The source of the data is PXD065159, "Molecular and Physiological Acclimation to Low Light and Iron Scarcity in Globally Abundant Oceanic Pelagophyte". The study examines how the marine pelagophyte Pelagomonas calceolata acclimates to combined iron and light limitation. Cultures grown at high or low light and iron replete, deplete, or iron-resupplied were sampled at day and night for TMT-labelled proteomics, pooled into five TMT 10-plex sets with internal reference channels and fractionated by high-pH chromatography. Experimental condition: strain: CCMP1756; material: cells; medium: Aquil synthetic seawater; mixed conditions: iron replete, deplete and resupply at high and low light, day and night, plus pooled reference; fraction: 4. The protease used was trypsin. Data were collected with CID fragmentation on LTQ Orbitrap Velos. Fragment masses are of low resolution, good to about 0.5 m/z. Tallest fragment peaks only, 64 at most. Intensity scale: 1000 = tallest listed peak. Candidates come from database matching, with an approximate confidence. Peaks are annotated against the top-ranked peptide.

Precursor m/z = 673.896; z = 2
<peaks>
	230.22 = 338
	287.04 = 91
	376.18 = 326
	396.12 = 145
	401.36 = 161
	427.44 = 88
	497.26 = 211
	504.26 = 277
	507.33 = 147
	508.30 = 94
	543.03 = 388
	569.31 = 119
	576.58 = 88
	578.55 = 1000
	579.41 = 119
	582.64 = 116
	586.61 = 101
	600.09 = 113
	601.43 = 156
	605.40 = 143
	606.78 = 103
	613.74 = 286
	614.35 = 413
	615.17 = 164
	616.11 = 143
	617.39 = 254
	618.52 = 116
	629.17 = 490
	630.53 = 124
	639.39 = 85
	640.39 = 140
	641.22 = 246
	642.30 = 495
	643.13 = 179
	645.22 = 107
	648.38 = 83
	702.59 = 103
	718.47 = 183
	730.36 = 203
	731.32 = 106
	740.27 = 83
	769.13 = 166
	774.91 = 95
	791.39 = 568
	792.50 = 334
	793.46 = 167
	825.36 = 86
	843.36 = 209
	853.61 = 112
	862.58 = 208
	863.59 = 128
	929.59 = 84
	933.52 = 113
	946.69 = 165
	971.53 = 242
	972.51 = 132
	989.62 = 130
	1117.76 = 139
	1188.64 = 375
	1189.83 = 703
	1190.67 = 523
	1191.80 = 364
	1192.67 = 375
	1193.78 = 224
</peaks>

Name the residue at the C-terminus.
The residue is lysine (K).

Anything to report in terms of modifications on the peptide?
Yes. Modification entry: a TMT 6/10/11-plex tag on the N-terminus and a TMT 6/10/11-plex tag on K9.

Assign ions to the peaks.
y1 376.18
y2 504.26
y3 617.39
y4 718.47
b1 287.04
b5 629.17
b6 730.36
b7 843.36
b8 971.53
b7-H2O 825.36
y3 iso1 618.52
b6 iso1 731.32
b8 iso1 972.51

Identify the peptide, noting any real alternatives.
[TMT6plex]-GGGPMTLQK[TMT6plex]
Probability correct: 99%

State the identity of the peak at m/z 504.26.
Peak m/z 504.26 -> y2: the last 2 residues (QK), charge 1+.

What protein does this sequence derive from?
STI1/HOP DP domain-containing protein (PCAL00307_LOCUS20784, A0A7S4A6G6), residues 202 to 210.